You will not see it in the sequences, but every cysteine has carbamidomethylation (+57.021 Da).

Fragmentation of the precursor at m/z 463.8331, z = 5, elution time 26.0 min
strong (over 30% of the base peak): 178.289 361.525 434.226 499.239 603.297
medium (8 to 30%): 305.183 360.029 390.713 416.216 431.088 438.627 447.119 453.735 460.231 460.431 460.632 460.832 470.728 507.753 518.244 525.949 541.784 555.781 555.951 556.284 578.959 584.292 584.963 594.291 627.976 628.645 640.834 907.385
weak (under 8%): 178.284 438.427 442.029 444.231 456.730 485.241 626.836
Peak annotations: y3 305.183, b6^2 390.713, y4-H2O 416.216, y4 434.226, p-H2O^5 460.231, p-NH3^5 460.431, p-NH3^5 13C 460.632, p-NH3^5 13C2 460.832, b7^2 470.728, b8^2 499.239, y9^2 518.244, b9^2 555.781, b14^3 555.951, b14^3 13C 556.284, b10^2 584.292, b15^3 584.963, y11-H2O^2 594.291, y11^2 603.297, b16^3 627.976, b11^2 640.834, y8 907.385
Top hit: IRFPEHCGIGIKPCSEEGTK
Chance of being right: 99%
Mods: only the fixed ones
Calculated monoisotopic mass: 2314.1198 Da
Matched intensity: 60%
Bonds covered: 11 of 19
From protein: Isocitrate dehydrogenase [NADP] (icd, P08200)
Location: 188-207
Protein's organism: Escherichia coli
Observed mass: 2314.129 Da

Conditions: Origin (species): Escherichia coli. Recorded for this sample: fraction: peptide SEC fraction 8. The proteins underwent trypsin digestion. Instrument: Orbitrap Fusion Lumos, HCD.